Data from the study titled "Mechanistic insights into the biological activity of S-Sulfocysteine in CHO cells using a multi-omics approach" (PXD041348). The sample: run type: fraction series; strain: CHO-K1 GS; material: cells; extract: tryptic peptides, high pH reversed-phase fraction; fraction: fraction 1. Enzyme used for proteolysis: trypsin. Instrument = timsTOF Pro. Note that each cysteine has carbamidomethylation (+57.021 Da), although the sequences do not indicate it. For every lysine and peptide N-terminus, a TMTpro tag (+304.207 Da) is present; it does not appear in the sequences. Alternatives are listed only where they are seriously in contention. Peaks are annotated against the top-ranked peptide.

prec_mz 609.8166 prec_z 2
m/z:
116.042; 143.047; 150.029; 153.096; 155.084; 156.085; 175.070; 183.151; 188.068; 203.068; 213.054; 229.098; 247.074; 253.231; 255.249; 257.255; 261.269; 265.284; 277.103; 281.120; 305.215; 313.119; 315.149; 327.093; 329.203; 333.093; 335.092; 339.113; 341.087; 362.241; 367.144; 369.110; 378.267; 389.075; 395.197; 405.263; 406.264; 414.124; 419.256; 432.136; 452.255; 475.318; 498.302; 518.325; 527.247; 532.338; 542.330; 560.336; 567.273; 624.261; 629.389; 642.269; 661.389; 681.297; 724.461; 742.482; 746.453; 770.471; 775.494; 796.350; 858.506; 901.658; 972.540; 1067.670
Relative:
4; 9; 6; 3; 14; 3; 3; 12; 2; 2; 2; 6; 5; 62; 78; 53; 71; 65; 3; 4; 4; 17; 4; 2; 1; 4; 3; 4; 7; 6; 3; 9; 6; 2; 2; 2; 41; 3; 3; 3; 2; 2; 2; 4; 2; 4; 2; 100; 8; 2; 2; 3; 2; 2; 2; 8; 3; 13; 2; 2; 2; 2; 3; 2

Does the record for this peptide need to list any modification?
Negative.

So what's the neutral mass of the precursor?
First m/z − 1.00728, then × 2: 1217.619 Da.

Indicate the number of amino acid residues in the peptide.
9 residues in total.

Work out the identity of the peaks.
ion	m/z
b1	406.264
b3	560.336
b5	770.471
b7	972.540
y4-NH3	432.136
y6-NH3	642.269
y8-NH3	796.350
b3-H2O	542.330
a1	378.267
a2	475.318
a3	532.338
a5	742.482
internal PLSDN	527.247
internal PGPLSD	567.273
whole tag	305.215

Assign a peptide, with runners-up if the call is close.
  TPGPLSDNN (confidence 90%)

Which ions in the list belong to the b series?
b1, b3, b5 and b7.

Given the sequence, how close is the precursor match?
The error is -2.2 ppm relative to the theoretical m/z of 609.8179.